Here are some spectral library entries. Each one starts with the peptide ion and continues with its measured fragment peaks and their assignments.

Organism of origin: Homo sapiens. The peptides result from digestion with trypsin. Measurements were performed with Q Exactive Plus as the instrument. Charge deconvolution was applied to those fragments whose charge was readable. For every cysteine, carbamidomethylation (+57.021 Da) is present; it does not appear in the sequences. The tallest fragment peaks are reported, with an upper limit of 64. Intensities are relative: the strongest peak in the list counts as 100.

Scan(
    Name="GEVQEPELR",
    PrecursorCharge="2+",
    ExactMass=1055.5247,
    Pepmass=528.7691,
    mzs=np.array([84.045, 84.082, 85.012, 86.097, 92.017, 101.072, 102.056, 110.072, 115.022, 115.087, 117.103, 120.081, 129.103, 130.087, 132.102, 141.066, 143.118, 144.049, 145.097, 147.113, 155.081, 159.076, 159.091, 160.043, 162.059, 167.020, 171.113, 173.093, 175.120, 176.021, 178.054, 183.113, 187.072, 192.015, 192.999, 201.124, 210.026, 211.010, 211.109, 212.022, 213.086, 219.079, 226.155, 228.135, 229.118, 256.052, 257.654, 272.159, 286.140, 288.023, 288.203, 318.079, 333.188, 344.146, 497.270, 514.300, 600.337, 643.343, 686.348, 753.387, 754.368, 771.402, 785.418, 870.468]),
    intensities=np.array([27, 19, 14, 40, 26, 14, 33, 24, 8, 16, 9, 8, 22, 9, 6, 16, 14, 9, 8, 11, 6, 35, 7, 25, 12, 8, 6, 16, 25, 12, 34, 34, 77, 7, 10, 25, 46, 17, 12, 14, 7, 6, 10, 17, 9, 17, 11, 8, 15, 12, 38, 6, 7, 15, 6, 100, 9, 41, 14, 16, 20, 50, 10, 18]),
    label=["imm E-H2O", "", "", "imm L/I", "", "imm Q", "imm E", "", "", "", "", "", "", "", "", "", "", "", "", "", "", "a_2+", "", "", "", "", "", "", "y_1+", "", "", "", "b_2+", "", "", "EV-CO internal", "", "", "EV-H2O internal", "", "", "", "", "VQ internal", "EV internal", "", "y_4++", "", "b_3+", "", "y_2+", "", "", "", "y_4-NH3+", "y_4+", "", "y_5+", "", "y_6-H2O+", "y_6-NH3+", "y_6+", "", "y_7+"]
)
Confidence: very high, 99%

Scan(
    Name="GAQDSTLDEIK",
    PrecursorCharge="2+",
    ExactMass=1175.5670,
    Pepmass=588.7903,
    mzs=np.array([84.044, 84.081, 86.096, 88.039, 92.016, 101.071, 102.055, 110.071, 120.080, 129.065, 129.102, 130.086, 136.075, 146.092, 147.112, 155.081, 159.076, 160.041, 175.118, 178.052, 181.060, 187.070, 200.102, 201.122, 204.133, 210.024, 211.008, 215.138, 226.081, 227.065, 243.132, 244.091, 245.075, 257.123, 260.195, 264.134, 286.102, 324.118, 330.164, 358.159, 371.227, 379.123, 389.236, 397.133, 415.144, 417.196, 459.202, 504.264, 510.221, 528.228, 546.235, 617.346, 642.269, 643.254, 662.299, 718.395, 771.311, 805.425, 863.416, 920.451, 934.461, 1030.500, 1031.488, 1032.476]),
    intensities=np.array([30, 16, 31, 3, 4, 100, 4, 12, 4, 35, 21, 14, 6, 6, 28, 3, 13, 6, 4, 7, 3, 4, 4, 3, 3, 18, 9, 9, 5, 6, 6, 11, 6, 5, 22, 7, 4, 3, 5, 9, 9, 5, 10, 10, 4, 3, 4, 20, 5, 4, 3, 17, 4, 5, 4, 12, 7, 24, 4, 30, 5, 16, 6, 5]),
    label=["imm E-H2O", "imm K-NH3", "imm L/I", "imm D", "", "a_2+", "imm E", "", "", "b_2+", "y_1-H2O+", "y_1-NH3+", "", "", "y_1+", "", "", "", "", "", "", "", "AQ internal", "", "", "", "", "TL internal", "", "DE-H2O internal", "EI internal", "QD internal", "DE internal", "b_3+", "y_2+", "", "", "", "TLD internal", "LDE internal", "y_3-H2O+", "", "y_3+", "", "", "DSTL internal", "TLDE internal", "y_4+", "", "", "", "y_5+", "", "", "", "y_6+", "b_8-NH3+", "y_7+", "", "y_8+", "", "y_9-H2O+", "y_9-NH3+", ""]
)
Confidence: very high, 99%

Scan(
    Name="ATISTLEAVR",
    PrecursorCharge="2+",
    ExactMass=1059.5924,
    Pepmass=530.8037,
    mzs=np.array([74.060, 83.060, 84.044, 84.081, 86.096, 92.016, 100.075, 112.112, 120.080, 123.988, 127.086, 129.102, 130.085, 136.075, 145.096, 147.112, 155.080, 158.091, 160.041, 167.018, 169.014, 169.132, 171.112, 173.091, 173.128, 175.118, 178.052, 187.143, 192.997, 197.127, 201.122, 210.024, 215.137, 224.993, 227.101, 232.138, 240.169, 243.132, 256.160, 266.147, 268.163, 274.185, 284.158, 302.169, 314.169, 319.925, 328.195, 340.184, 345.222, 457.237, 474.263, 484.238, 587.347, 670.394, 688.393, 739.405, 757.413, 775.424, 870.495, 888.507]),
    intensities=np.array([5, 2, 1, 2, 100, 2, 9, 1, 2, 3, 4, 3, 2, 2, 17, 2, 6, 3, 2, 4, 1, 1, 1, 18, 4, 16, 2, 14, 1, 4, 4, 20, 4, 1, 2, 2, 2, 1, 6, 2, 12, 2, 8, 2, 2, 25, 2, 2, 12, 2, 15, 1, 15, 2, 25, 8, 6, 81, 1, 22]),
    label=["imm T", "", "imm E-H2O", "", "imm L/I", "", "", "", "", "", "", "", "", "", "a_2+", "", "b_2-H2O+", "y_1-NH3+", "", "", "", "", "AV internal", "b_2+", "IS-CO internal", "y_1+", "", "TI-CO internal", "", "TI-H2O internal", "IS internal", "", "TI internal", "", "", "", "", "LE internal", "", "", "b_3-H2O+", "y_2+", "TIS-H2O internal", "TIS internal", "LEA internal", "", "y_3-NH3+", "", "y_3+", "y_4-NH3+", "y_4+", "", "y_5+", "", "y_6+", "", "y_7-H2O+", "y_7+", "y_8-H2O+", "y_8+"]
)
Confidence: very high, 99%